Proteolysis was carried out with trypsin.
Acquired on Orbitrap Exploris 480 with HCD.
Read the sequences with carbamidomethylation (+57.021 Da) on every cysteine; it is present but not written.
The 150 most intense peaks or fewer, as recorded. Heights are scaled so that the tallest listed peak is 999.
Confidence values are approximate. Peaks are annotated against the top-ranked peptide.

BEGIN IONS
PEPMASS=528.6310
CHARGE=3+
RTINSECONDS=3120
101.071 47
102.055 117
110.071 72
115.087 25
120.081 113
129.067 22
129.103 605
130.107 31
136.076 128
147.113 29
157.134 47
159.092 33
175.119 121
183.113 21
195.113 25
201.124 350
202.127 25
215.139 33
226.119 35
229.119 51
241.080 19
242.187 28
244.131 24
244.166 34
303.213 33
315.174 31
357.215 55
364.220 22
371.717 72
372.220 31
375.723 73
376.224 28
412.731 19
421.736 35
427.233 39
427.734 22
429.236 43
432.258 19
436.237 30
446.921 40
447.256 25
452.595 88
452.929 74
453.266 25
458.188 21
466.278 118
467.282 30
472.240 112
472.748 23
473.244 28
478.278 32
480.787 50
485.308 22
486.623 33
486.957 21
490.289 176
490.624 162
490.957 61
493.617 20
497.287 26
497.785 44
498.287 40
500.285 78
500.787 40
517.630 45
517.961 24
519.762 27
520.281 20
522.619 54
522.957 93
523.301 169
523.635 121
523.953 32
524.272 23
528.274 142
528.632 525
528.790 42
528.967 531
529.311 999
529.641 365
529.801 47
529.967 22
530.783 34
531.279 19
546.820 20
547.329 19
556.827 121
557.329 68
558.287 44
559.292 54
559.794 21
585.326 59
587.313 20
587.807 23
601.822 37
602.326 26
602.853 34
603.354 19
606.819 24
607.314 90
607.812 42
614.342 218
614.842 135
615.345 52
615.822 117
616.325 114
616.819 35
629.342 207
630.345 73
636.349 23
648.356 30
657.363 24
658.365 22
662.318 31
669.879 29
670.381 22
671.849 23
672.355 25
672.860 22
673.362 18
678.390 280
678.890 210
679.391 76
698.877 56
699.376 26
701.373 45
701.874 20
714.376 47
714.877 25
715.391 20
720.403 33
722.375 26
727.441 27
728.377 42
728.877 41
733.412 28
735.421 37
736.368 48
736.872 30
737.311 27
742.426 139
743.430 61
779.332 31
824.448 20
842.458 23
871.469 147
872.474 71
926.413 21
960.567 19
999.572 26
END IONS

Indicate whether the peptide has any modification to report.
No, there is none to report.

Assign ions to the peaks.
175.119: y1, 303.213: y2, 466.278: y3, 629.342: y4, 315.174: y4^2+, 742.426: y5, 371.717: y5^2+, 871.469: y6, 436.237: y6^2+, 999.572: y7, 500.285: y7^2+, 556.827: y8^2+, 614.342: y9^2+, 678.390: y10^2+, 452.595: y10^3+, 490.289: y11^3+, 229.119: b2, 357.215: b3, 472.240: b4, 585.326: b5, 842.458: b7, 421.736: b7^2+, 478.278: b8^2+, 427.233: y6-H2O^2+, 669.879: y10-NH3^2+, 824.448: b7-H2O, 412.731: b7-H2O^2+, 201.124: a2, 557.329: a5, 522.957: parent-NH3^3+, 528.632: parent^3+, 242.187: internal-LK, 244.131: internal-KD, 485.308: internal-KDIK, 102.055: E immonium, 136.076: Y immonium, 202.127: a2 M+1, 372.220: y5^2+ M+1, 427.734: y6-H2O^2+ M+1, 452.929: y10^3+ M+1, 453.266: y10^3+ M+2, 467.282: y3 M+1, 473.244: b4 M+1, 490.624: y11^3+ M+1, 490.957: y11^3+ M+2, 500.787: y7^2+ M+1, 528.967: parent^3+ M+1, 614.842: y9^2+ M+1, 615.345: y9^2+ M+2, 630.345: y4 M+1, 670.381: y10-NH3^2+ M+1, 678.890: y10^2+ M+1, 679.391: y10^2+ M+2, 743.430: y5 M+1, 872.474: y6 M+1

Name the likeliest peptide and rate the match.
DLKDIKELYYKR
Match confidence: 99%